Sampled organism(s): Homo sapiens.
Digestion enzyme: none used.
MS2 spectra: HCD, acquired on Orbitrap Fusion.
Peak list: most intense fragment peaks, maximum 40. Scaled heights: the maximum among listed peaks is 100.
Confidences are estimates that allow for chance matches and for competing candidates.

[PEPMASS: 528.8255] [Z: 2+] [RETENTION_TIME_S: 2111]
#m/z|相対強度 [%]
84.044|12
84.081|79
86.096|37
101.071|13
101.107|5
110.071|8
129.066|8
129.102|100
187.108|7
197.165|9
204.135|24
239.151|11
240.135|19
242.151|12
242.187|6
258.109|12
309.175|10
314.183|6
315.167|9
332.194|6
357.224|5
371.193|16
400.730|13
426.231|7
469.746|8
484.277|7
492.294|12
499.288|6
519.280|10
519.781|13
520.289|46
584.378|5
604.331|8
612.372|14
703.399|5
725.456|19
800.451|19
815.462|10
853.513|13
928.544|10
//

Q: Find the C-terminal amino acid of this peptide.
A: G (glycine).

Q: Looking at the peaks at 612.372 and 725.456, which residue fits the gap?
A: They sit 113.084 apart, and that matches leucine or isoleucine (L/I) (residue mass 113.084).

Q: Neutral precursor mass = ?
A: The value is 1055.636 Da, the product of (m/z − 1.00728) and 2.

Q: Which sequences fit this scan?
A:
  KLQELIQKG | 0.99

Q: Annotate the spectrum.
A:
204.14 y2
332.19 y3
815.46 y7
928.54 y8
242.19 b2
499.29 b4
612.37 b5
725.46 b6
853.51 b7
187.11 y2-NH3
314.18 y3-H2O
315.17 y3-NH3
101.11 a1
584.38 a5
371.19 internal LQE
484.28 internal LQEL
84.04 immonium E-H2O
84.08 immonium K-NH3
86.10 immonium L/I
101.07 immonium Q

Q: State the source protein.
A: Importin-5 (IPO5, O00410), residues 496 to 504.